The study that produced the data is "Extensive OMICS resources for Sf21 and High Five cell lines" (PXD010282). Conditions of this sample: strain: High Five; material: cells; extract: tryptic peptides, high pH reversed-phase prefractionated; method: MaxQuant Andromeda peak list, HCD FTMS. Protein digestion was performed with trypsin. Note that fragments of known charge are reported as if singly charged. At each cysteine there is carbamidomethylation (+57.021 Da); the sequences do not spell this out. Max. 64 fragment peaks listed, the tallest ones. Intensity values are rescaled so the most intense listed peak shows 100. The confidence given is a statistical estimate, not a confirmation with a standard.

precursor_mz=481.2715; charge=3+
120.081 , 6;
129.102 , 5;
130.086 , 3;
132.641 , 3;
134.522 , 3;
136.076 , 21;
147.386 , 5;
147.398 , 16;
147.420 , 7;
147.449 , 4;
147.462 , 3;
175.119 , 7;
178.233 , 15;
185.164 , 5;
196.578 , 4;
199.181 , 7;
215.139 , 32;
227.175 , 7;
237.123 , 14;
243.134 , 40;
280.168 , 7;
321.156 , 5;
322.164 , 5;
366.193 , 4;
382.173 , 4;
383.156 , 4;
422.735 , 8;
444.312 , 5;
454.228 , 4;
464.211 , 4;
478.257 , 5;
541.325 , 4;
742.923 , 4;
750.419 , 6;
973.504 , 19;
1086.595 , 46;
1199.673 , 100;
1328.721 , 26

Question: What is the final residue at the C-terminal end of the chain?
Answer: R (arginine).

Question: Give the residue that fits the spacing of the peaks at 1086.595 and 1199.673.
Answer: Here the gap is 113.078, a match for leucine or isoleucine (L/I) with its residue mass of 113.084.

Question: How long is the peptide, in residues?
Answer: Number of residues: 12.

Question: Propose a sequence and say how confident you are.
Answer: {"LELLELGDN[Deamidated]RIR": "98%"}

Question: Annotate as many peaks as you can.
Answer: [(175.119, "y_1"), (199.181, "int. LL-28"), (215.139, "a_2"), (227.175, "int. LL"), (243.134, "b_2"), (280.168, "y_4^2"), (366.193, "y_6^2"), (422.735, "y_7^2"), (478.257, "y_8-18^2"), (973.504, "y_8"), (1086.595, "y_9"), (1199.673, "y_10"), (1328.721, "y_11")]